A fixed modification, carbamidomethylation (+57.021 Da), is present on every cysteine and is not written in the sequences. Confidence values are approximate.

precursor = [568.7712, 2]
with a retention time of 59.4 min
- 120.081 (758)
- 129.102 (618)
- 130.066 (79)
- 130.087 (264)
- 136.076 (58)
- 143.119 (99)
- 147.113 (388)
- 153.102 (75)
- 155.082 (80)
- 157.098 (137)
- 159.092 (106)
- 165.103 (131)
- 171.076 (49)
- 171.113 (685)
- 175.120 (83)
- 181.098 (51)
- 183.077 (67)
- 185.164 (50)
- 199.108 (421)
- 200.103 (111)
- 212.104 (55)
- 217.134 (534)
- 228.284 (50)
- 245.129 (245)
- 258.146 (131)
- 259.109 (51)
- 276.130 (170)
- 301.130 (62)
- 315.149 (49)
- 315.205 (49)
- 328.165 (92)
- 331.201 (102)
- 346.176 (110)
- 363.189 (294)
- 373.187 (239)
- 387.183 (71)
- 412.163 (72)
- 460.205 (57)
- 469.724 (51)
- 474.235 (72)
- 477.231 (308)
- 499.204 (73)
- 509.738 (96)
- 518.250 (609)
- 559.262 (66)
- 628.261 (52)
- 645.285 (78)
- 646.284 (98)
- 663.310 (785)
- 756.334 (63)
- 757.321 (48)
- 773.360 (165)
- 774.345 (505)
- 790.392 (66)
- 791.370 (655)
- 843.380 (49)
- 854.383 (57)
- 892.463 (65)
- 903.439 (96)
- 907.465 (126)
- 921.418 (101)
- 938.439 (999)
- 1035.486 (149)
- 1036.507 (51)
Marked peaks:
- y1 +K, 147.113
- y3 +SE, 363.189
- y4 +N, 477.231
- y5 +W, 663.310
- y6 +Q, 791.370
- y7 +F, 938.439
- y7^2, 469.724
- y8 +P, 1035.486
- y8^2, 518.250
- b2 +TP, 199.108
- b3 +F, 346.176
- b4 +Q, 474.235
- y1-H2O, 129.102
- y1-NH3, 130.087
- y2-H2O, 258.146
- y4-NH3, 460.205
- y5-NH3, 646.284
- y6-H2O, 773.360
- y6-H2O^2, 387.183
- y7-NH3, 921.418
- y8-NH3^2, 509.738
- b2-H2O, 181.098
- b3-H2O, 328.165
- b7-H2O, 843.380
- a2, 171.113
- PF-CO internal, 217.134
- PF internal, 245.129
- WN internal, 301.130
- QW internal, 315.149
- PFQ internal, 373.187
- imm. F, 120.081
- imm. W, 159.092
Peptide call: TPFQWNSEK
Assignment confidence: confident, 99%
Runners-up: none
PTMs: none; Elemental formula: C52H73N13O16; Mass error: -1.7 ppm; Intensity explained: 76%; From protein: alpha-glucosidase (BmMal2, D8KY55); Protein positions: 436-444

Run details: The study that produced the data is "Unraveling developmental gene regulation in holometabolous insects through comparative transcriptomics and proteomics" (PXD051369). Sampled organism(s): Bombyx mori. Sample details: material: whole animal; time: pupa, day 3 post-pupation; stage: pupa. Digest: trypsin. Acquisition details: instrument Orbitrap Exploris 480, fragmentation HCD.